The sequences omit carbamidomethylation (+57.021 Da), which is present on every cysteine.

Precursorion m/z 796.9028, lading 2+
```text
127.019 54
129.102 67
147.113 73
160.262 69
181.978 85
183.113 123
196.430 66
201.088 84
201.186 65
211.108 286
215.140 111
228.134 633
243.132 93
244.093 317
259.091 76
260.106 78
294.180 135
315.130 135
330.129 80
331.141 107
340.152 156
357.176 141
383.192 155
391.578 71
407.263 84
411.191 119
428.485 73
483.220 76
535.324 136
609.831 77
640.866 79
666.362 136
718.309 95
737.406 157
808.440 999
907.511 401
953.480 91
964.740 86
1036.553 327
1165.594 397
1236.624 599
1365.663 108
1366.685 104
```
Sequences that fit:
1. LNEAEEVAAMQIFK | 99%
Calculated mass: 1591.7916 Da
Mass error: -0.3 ppm
Share of listed intensity explained: 79%
Observed mass: 1591.791 Da
Residues the ladder does not order: L1-N2
Ion assignments:
```text
127.019 54 [?]
129.102 67 [y1-H2O]
147.113 73 [y1]
160.262 69 [?]
181.978 85 [?]
183.113 123 [?]
196.430 66 [?]
201.088 84 [int. EA]
201.186 65 [?]
211.108 286 [b2-NH3]
215.140 111 [?]
228.134 633 [b2]
243.132 93 [?]
244.093 317 [int. NE]
259.091 76 [int. EE]
260.106 78 [int. MQ]
294.180 135 [y2]
315.130 135 [int. NEA]
330.129 80 [int. EAE]
331.141 107 [int. AMQ]
340.152 156 [b3-NH3]
357.176 141 [b3]
383.192 155 [?]
391.578 71 [?]
407.263 84 [y3]
411.191 119 [b4-NH3]
428.485 73 [?]
483.220 76 [?]
535.324 136 [y4]
609.831 77 [?]
640.866 79 [?]
666.362 136 [y5]
718.309 95 [?]
737.406 157 [y6]
808.440 999 [y7]
907.511 401 [y8]
953.480 91 [?]
964.740 86 [?]
1036.553 327 [y9]
1165.594 397 [y10]
1236.624 599 [y11]
1365.663 108 [y12]
1366.685 104 [?]
```

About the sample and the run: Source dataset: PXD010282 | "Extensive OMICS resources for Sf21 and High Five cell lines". Species listed for the study: Spodoptera frugiperda and Trichoplusia ni. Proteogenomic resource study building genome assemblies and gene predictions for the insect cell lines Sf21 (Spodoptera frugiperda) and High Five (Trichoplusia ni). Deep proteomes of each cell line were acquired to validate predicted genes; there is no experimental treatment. The sample: strain: High Five; material: cells; extract: tryptic peptides, high pH reversed-phase prefractionated; method: MaxQuant Andromeda peak list, HCD FTMS. Cleavage enzyme: trypsin. The peak lists were processed by MaxQuant, which moves fragments of known charge to their 1+ m/z.